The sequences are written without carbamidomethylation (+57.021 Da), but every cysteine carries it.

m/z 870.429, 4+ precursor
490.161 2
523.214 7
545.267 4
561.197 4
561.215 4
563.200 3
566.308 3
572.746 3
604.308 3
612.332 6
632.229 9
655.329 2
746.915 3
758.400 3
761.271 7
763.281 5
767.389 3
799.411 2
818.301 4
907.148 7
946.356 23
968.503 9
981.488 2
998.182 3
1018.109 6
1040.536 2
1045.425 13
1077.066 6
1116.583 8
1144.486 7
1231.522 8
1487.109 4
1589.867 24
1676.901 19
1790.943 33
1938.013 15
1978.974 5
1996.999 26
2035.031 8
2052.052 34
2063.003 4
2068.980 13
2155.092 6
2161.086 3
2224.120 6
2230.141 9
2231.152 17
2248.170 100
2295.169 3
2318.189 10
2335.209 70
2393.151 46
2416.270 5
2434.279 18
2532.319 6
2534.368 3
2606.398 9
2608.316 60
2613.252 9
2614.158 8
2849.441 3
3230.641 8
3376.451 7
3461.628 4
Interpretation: ACEEAAEGQVVSPVNFNSPGQVVIAGHKEAVER [90%]
Explained intensity: 59%
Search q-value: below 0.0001
Species: Escherichia coli
Neutral mass: 3477.687 Da
Order not fixed by the main ion series: A1-E4, P13-V14, G20-R33
Interpreted peaks:
b4	490.16
b5	561.20
b6	632.23
y14++	746.92
b7	761.27
b8	818.30
b9	946.36
b10	1045.43
b11	1144.49
b12	1231.52
y15	1589.87
y16	1676.90
y17	1790.94
y18	1938.01
y19-NH3	2035.03
y19	2052.05
y21-H2O	2230.14
y21-NH3	2231.15
y21	2248.17
y22-NH3	2318.19
y22	2335.21
y23-H2O	2416.27
y23	2434.28
y31-NH3	3230.64

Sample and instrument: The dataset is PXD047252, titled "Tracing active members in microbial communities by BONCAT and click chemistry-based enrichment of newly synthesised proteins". The study covers Saccharomyces cerevisiae and Escherichia coli str. K-12 substr. W3110. The sample: extract: newly synthesised protein eluate (amino acid-blocked streptavidin beads). Cleaved with trypsin. Spectra were acquired on Bruker Daltonics timsTOF series.